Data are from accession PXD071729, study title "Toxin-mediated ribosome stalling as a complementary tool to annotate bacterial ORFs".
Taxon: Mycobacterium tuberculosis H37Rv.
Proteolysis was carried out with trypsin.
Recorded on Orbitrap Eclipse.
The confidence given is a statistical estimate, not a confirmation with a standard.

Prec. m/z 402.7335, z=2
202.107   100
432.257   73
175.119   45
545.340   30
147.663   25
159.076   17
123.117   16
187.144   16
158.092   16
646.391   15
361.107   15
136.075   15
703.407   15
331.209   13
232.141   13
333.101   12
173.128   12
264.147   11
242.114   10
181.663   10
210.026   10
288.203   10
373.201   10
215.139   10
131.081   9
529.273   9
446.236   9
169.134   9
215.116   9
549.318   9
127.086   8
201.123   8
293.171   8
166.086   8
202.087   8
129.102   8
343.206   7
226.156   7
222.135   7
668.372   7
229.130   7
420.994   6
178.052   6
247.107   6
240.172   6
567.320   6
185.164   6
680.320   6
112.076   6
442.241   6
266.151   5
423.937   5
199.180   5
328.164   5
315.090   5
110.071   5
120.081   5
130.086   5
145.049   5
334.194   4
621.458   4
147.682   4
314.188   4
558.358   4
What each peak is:
mz,ion
131.081,a2
158.092,y1-NH3
159.076,b2
175.119,y1
215.116,y2-NH3
232.141,y2
242.114,b3-H2O
331.209,y3
343.206,y7-H2O^2
432.257,y4
545.340,y5
646.391,y6
703.407,y7
Likeliest peptide: TGTLTVGR
Assignment confidence: 0.99
Could also be: none found
PTMs: none
Elemental formula: C33H61N11O12
Bond coverage: 7 of 7
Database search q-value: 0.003
Source protein: Manganese-exporting P-type ATPase (ctpC, P9WPT5)
Taxon: Mycobacterium tuberculosis
Observed mass: 803.452 Da
Residues the ladder does not order: none